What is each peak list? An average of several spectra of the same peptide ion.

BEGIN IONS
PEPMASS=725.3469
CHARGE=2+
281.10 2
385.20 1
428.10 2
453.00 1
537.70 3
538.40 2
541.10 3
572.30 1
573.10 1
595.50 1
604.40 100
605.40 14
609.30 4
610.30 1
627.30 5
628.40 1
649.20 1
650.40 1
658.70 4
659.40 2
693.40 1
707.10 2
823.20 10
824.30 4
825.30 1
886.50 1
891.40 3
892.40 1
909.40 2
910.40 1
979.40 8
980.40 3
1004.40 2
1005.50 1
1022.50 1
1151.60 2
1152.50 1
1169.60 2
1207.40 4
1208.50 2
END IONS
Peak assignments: y(3) (428.10) | y(4) (541.10) | y(7) (823.20) | y(8) (979.40) | y(10) (1207.40) | y(10) 2+ (604.40) | b(5) (627.30) | b(8) (909.40) | b(9) (1022.50) | b(10) (1169.60) | b(11) 2+ (658.70) | b(5)-H2O (609.30) | b(8)-H2O (891.40) | b(9)-H2O (1004.40) | b(10)-H2O (1151.60) | b(5) M+1 (628.40) | y(7) M+1 (824.30) | b(8) M+1 (910.40) | y(8) M+1 (980.40) | y(10) M+1 (1208.50)
Candidate sequences: {"EIPMRPGQLFM(+15.99)D": 0.99}
Formula: C63H100N16O19S2
Theoretical neutral mass: 1448.6792 Da
Explained intensity: 80%
Bonds covered: 7 of 11
Order not fixed by the main ion series: E1-I2, P3-M4, P6-Q8

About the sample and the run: Taxon: Escherichia coli. Note that fragmentation was by CID. Expect fragment mass errors of up to 0.5 m/z.